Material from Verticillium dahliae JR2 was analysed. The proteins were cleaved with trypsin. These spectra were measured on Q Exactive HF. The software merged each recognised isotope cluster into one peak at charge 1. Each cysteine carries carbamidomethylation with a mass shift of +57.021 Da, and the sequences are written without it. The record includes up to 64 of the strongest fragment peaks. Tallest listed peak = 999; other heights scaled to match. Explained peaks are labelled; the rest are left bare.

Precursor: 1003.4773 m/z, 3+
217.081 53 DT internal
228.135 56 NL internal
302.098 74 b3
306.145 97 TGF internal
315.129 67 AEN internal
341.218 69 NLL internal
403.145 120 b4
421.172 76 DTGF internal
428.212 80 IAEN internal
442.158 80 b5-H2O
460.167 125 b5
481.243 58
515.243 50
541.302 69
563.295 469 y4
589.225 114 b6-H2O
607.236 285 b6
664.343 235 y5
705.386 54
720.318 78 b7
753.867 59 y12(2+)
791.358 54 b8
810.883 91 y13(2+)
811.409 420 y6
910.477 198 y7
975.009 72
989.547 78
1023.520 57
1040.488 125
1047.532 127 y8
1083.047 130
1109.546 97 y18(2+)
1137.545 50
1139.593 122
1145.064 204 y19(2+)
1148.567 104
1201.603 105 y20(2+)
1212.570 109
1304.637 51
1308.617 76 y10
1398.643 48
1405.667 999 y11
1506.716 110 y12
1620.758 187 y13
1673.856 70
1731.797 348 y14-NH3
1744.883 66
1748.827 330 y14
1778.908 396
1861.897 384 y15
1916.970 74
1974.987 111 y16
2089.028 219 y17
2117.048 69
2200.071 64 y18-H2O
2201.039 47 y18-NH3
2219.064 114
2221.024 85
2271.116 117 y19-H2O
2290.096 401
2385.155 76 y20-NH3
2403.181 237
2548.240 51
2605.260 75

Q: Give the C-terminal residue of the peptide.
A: That is arginine (R).

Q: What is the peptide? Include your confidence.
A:
  DADTGFIAENLLQNTPCTHVFTPQYR | near certain

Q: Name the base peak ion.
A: Identity of m/z 1405.667: y11 - the last 11 residues (PCTHVFTPQYR), charge 1+.

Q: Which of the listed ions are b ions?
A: b3, b4, b5, b6, b7 and b8.

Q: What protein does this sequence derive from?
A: Alpha/beta hydrolase fold-3 domain-containing protein (BJF96_g1931, A0AA45APG3), residues 141 to 166.

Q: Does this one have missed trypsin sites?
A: Count: 0.